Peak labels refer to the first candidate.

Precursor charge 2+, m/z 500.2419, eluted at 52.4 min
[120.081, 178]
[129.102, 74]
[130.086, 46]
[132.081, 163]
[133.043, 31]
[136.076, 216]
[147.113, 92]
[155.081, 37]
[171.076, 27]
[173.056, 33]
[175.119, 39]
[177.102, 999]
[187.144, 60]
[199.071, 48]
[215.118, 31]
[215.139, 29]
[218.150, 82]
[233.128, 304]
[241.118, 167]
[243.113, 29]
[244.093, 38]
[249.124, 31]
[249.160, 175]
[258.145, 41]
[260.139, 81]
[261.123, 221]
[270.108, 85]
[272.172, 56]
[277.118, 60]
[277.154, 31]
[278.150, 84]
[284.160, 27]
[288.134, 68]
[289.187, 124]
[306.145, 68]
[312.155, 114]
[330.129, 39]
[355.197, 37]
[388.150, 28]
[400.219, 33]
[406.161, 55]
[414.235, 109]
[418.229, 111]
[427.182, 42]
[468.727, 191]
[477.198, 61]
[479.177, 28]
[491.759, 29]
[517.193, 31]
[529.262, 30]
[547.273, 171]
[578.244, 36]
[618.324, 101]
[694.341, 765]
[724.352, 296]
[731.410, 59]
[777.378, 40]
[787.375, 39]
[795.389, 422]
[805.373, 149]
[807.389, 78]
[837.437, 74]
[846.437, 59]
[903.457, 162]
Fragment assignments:
  147.11 y_1
  218.15 y_2
  289.19 y_3
  418.23 y_4
  547.27 y_5
  694.34 y_6
  795.39 y_7
  306.15 b_2
  129.10 y_1-H2O
  130.09 y_1-NH3
  400.22 y_4-H2O
  529.26 y_5-H2O
  777.38 y_7-H2O
  288.13 b_2-H2O
  177.10 a_1
  278.15 a_2
  249.12 internal TF
  277.12 internal FE
  330.13 internal EEA
  388.15 internal FEE-H2O
  406.16 internal FEE
  477.20 internal FEEA
  120.08 Imm-F
Best candidate: [Carbamidomethyl]-FTFEEAAK
Confidence in the match: 85%
Modifications: carbamidomethylation on the N-terminus
Elemental formula: C46H66N10O15
Mass error: -1.7 ppm
Explained intensity: 50%
Cleavages seen: 7 of 7
Source protein: Versican core protein (VCAN, P13611)
Residues: 261-268
Species: Homo sapiens

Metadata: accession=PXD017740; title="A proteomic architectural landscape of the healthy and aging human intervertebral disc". Species of origin: Homo sapiens. Pulverised disc tissue extracted with 4M GuHCl, ethanol precipitated, reduced/alkylated, trypsin/LysC digested, high-pH reversed-phase fractionated into 4 fractions; nanoLC C18 50 cm, Orbitrap Fusion Lumos, positive DDA, HCD, label-free MaxQuant LFQ. Recorded for this sample: material: intervertebral disc; extract: 4M guanidine hydrochloride extract, tryptic peptides; fraction: high pH reversed-phase fraction 2. The protease here was trypsin. Fragmentation was carried out by HCD, with Orbitrap Fusion Lumos as the instrument.